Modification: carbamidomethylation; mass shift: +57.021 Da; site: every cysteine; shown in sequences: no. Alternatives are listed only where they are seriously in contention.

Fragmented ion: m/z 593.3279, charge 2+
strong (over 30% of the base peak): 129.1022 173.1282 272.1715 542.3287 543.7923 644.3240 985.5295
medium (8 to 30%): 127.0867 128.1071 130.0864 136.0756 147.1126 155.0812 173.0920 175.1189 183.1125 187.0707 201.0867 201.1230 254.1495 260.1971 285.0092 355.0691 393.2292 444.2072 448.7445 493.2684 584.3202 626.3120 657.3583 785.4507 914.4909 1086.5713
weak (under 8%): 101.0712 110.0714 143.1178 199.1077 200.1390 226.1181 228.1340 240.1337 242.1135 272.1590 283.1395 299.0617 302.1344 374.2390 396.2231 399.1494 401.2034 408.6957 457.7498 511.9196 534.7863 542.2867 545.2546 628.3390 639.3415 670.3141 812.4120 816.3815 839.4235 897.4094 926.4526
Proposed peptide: VTVDLKEEPR
Match confidence: 95%
Lower-ranked matches: none in contention
Elemental formula: C51H88N14O18; Error: +1.0 ppm; Share of listed intensity explained: 31%; Source protein: Myotubularin-related protein 13 (SBF2, Q86WG5); Organism: Homo sapiens; Residues the ladder does not order: V3-E8
Ion assignments: a2 = 173.1282, y1 = 175.1189, b2-H2O = 183.1125, b2 = 201.1230, y2 = 272.1715, b8-H2O++ = 448.7445, b8++ = 457.7498, y8++ = 493.2684, y9-H2O++ = 534.7863, y9++ = 543.7923, precursor-H2O++ = 584.3202, b8 = 914.4909, y8 = 985.5295, y9 = 1086.5713

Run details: Sample: Homo sapiens. The sample: material: brain; extract: sarkosyl-insoluble fraction; clinical group: Parkinson's disease; method: label-free LC-MS/MS, Q Exactive Plus. The protease here was trypsin. Peptide fragmentation: HCD.